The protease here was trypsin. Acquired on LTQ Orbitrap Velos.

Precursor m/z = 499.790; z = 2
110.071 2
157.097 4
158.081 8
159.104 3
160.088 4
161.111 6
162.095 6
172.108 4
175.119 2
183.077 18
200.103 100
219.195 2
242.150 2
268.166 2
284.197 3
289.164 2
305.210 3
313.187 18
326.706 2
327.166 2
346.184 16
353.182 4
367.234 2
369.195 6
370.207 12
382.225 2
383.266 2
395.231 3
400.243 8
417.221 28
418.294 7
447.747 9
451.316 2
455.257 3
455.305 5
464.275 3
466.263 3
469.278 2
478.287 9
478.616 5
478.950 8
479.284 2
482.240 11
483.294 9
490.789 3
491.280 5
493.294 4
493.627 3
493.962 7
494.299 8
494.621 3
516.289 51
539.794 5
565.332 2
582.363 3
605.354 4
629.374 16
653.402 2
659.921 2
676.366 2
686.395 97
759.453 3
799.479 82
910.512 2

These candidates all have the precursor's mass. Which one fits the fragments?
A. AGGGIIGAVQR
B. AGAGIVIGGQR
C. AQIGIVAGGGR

(C)

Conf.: 0.99
Fragment matches: 200.103 [b2]; 686.395 [y8]; 799.479 [y9]; 516.289 [y6]; 417.221 [y5]; 313.187 [b3]; 183.077 [b2-NH3]; 629.374 [y7]; 346.184 [y4]; 370.207 [b4]; 483.294 [b5]; 400.243 [y9++]; 491.280 [prec-NH3++]; 172.108 [a2]; 353.182 [b4-NH3]; 464.275 [y10++]; 490.789 [prec-H2O++]; 284.197 [IGI internal]; 582.363 [b6]; 466.263 [b5-NH3]; 910.512 [y10-NH3]; 653.402 [b7]; 565.332 [b6-NH3]; 242.150 [QI internal]; 289.164 [y3]; 175.119 [y1]; 383.266 [IGIV internal]